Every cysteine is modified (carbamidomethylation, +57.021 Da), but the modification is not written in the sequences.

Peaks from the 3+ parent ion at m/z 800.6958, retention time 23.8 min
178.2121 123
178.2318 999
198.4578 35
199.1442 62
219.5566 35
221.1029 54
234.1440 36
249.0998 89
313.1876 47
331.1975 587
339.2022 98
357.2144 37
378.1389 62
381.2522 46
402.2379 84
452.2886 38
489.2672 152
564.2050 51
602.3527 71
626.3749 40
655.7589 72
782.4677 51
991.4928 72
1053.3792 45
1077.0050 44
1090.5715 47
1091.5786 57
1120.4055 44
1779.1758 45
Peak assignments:
  991.49 y8
  1090.57 y9
  249.10 b2
  378.14 b3
  564.21 b5
  1053.38 b10
  655.76 b12++
  221.10 a2
  1091.58 y9 M+1
Best hit: (pyro)-QHEGESETGDKEVEVTEEEKK - strong, 90%
PTMs: cyclisation to pyroglutamate on the N-terminus | Chemical formula: C98H154N26O44 | Calculated mass: 2399.0612 Da | Bond coverage: 6 of 20 | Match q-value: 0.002 | Precursor neutral mass: 2399.066 Da

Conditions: The sample was sourced from Arabidopsis thaliana. Sample details: strain: Col-0; method: IP-MS, 140 min gradient, Orbitrap. The proteins had been digested by trypsin. The fragments were produced by HCD.